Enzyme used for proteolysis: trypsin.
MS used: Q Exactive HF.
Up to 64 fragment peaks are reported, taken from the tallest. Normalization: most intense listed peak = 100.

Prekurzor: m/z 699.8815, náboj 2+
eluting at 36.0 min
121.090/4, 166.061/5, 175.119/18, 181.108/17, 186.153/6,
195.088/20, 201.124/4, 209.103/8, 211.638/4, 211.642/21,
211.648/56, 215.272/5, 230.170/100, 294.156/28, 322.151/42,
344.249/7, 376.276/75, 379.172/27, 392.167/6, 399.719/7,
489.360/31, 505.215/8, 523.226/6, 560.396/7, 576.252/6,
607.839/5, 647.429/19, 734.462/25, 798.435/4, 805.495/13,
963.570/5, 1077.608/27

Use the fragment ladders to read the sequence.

The precursor m/z of 699.8815 at charge 2+ translates to a neutral mass of 1397.748 Da.

y series | from C-terminus | start H2O + H+ (19.018):
y1 376.276: +357.258 = K(+229.16)
y2 489.360: +113.084 = L/I
y3 560.396: +71.036 = A
y4 647.429: +87.033 = S
y5 734.462: +87.033 = S
y6 805.495: +71.033 = A
y8 963.570: +158.075 = tentatively A + S, or G + T, order unknown
y 1077.608: +114.038 = a mass that would fit N, or G + G
Step from the last y ion to MH+: 321.15 = an unread stretch

b fragments, read from the N-terminus, starting with one proton (1.007):
b 322.151: +321.144 = an unread stretch
b 379.172: +57.021 = G
b 523.226: +144.054 = tentatively G + S, order unknown

Given the precursor mass, the b ion at 379.172 and the y ion at 963.570 break bonds that are 57.02 apart: G
Given the precursor mass, the b ion at 523.226 and the y ion at 963.570 break bonds that are 87.03 apart: S
Given the precursor mass, the b ion at 523.226 and the y ion at 805.495 break bonds that are 71.04 apart: A

Result: [321.144 Da]GGSAASSALK(+229.16), incomplete where a mass is shown. Any L could be I.

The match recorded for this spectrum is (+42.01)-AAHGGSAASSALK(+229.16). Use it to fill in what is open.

321.144 Da is (+42.01)-AAH, whose residues add up to 321.144.
The peptide's calculated mass is 1397.747 Da.

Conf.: 99%
Fragment matches: 376.276 y1; 489.360 y2; 560.396 y3; 647.429 y4; 734.462 y5; 805.495 y6; 963.570 y8; 1077.608 y10; 607.839 y11++; 322.151 b3; 379.172 b4; 523.226 b6; 505.215 b6-H2O; 576.252 b7-H2O; 294.156 a3; 181.108 int. AH-CO; 195.088 int. HG; 209.103 int. AH; 230.170 tag ion